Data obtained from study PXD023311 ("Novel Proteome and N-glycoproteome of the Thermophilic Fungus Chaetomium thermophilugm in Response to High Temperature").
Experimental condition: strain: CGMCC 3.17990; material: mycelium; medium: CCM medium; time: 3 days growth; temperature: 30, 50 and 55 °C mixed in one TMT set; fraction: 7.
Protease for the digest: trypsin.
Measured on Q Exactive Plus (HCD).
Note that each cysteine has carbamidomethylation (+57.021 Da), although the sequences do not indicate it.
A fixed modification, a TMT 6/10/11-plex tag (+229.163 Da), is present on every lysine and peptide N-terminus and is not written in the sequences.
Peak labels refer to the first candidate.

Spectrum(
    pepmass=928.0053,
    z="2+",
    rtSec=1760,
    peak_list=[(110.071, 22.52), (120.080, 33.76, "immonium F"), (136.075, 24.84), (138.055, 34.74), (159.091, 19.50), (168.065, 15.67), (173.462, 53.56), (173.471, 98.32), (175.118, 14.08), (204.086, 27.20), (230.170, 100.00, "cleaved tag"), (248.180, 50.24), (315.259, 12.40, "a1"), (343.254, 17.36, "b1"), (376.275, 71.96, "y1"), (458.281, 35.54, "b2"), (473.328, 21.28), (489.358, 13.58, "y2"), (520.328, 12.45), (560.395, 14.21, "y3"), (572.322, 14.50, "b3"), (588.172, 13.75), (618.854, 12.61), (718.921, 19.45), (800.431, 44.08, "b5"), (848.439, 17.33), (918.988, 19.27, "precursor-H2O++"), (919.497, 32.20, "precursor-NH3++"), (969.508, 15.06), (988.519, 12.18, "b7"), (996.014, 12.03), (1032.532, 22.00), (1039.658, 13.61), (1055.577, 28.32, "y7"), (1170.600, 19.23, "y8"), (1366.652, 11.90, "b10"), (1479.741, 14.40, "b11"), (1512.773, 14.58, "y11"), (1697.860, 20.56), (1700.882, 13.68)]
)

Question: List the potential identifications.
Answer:
#1 LDNLN[Deamidated]STFCAIK (very high)

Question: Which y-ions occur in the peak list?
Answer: y1, y2, y3, y7, y8 and y11.

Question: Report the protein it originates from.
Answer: aspartyl aminopeptidase (CTHT_0070450, G0SHL4, Chaetomium thermophilum), residues 263 to 274.

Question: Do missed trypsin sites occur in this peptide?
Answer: It has none.

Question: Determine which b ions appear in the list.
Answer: b1, b2, b3, b5, b7, b10 and b11.